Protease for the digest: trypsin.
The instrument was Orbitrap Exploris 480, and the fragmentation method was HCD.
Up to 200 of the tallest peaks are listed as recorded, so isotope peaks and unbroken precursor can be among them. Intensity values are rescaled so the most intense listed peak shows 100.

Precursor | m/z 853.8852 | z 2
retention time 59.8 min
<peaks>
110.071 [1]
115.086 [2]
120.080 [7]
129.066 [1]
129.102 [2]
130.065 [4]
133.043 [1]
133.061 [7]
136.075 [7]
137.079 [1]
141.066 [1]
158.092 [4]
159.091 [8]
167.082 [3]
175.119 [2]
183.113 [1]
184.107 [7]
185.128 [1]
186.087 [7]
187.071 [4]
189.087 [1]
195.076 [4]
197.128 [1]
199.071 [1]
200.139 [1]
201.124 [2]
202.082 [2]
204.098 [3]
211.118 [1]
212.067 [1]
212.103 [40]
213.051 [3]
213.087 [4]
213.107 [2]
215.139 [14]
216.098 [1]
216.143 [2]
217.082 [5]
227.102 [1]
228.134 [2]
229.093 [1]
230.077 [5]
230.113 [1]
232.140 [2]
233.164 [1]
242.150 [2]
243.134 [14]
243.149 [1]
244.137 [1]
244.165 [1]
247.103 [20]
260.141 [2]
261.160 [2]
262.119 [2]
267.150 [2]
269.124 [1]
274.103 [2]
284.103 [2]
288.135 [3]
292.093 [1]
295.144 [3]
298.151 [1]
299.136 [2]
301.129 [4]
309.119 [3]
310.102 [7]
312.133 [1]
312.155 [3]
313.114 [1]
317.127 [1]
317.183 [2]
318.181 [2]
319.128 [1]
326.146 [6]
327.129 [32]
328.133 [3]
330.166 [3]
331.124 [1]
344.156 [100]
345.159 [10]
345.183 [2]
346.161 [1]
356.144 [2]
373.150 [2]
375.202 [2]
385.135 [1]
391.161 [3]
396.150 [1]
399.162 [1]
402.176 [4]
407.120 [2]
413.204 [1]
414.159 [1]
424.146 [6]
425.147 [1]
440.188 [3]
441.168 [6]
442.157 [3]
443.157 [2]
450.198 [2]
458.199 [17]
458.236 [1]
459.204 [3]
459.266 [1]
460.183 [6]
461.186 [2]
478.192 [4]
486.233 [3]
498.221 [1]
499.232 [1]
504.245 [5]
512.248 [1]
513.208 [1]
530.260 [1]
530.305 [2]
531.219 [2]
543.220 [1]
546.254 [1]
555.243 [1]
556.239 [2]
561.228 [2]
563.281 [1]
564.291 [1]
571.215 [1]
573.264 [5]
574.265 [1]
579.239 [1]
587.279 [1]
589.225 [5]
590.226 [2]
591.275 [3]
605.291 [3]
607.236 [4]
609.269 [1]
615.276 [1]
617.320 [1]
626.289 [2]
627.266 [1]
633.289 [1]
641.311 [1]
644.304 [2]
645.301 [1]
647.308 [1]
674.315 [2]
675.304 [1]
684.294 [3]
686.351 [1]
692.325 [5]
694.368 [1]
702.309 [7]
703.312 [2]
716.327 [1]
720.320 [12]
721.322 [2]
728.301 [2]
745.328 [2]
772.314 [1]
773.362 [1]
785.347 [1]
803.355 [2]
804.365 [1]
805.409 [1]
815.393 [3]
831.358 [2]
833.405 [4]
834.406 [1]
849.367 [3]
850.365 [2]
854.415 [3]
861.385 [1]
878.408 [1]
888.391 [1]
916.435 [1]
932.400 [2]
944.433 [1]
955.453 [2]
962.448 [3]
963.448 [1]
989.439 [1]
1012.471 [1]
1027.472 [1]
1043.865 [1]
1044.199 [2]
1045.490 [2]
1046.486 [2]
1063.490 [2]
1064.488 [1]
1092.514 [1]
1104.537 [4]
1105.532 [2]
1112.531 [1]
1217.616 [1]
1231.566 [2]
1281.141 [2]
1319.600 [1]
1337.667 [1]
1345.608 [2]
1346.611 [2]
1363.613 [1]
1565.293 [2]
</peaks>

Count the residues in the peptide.
Residue count: 15.

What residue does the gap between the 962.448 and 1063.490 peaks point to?
The separation is 101.042, consistent with threonine (T) at residue mass 101.048.

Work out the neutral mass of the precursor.
Neutral mass: 1705.756 Da; formula: (m/z − 1.00728) × 2.

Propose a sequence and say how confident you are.
IESEGGFIETWNPNN
Estimated confidence: 0.99
Lower-ranked matches: none close

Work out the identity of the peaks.
imm F: 120.080
y1: 133.061
imm W: 159.091
int(NP-CO): 184.107
int(EG): 187.071
int(ES-CO): 189.087
int(ES-H2O): 199.071
int(NP): 212.103
int(NP) isotope: 213.107
a2: 215.139
a2 isotope: 216.143
int(ES): 217.082
y2-H2O: 229.093
y2-NH3: 230.077
int(FI-CO): 233.164
b2: 243.134
b2 isotope: 244.137
y2: 247.103
int(TW-CO): 260.141
int(FI): 261.160
int(GGF): 262.119
int(SEG): 274.103
int(TW): 288.135
int(WN): 301.129
b3-H2O: 312.155
int(GFI): 318.181
y3-H2O: 326.146
y3-NH3: 327.129
y3-NH3 isotope: 328.133
b3: 330.166
int(SEGG): 331.124
y3: 344.156
y3 isotope: 345.159
y3 2nd isotope: 346.161
int(GGFI): 375.202
int(EGGF): 391.161
int(TWN): 402.176
y4-H2O: 440.188
y4-NH3: 441.168
y4: 458.199
y4 isotope: 459.204
b5-H2O: 498.221
int(TWNP): 499.232
int(IETW): 530.260
int(ETWN): 531.219
b6-H2O: 555.243
a7: 692.325
b7-H2O: 702.309
b7-H2O isotope: 703.312
b7: 720.320
b7 isotope: 721.322
y6-NH3: 728.301
y6: 745.328
a8: 805.409
b8-H2O: 815.393
b8: 833.405
b8 isotope: 834.406
b9-H2O: 944.433
b9: 962.448
b9 isotope: 963.448
b10-H2O: 1045.490
b10-H2O isotope: 1046.486
b10: 1063.490
b10 isotope: 1064.488
b11-H2O: 1231.566
b12-H2O: 1345.608
b12-H2O isotope: 1346.611
b12: 1363.613

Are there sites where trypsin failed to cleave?
Zero.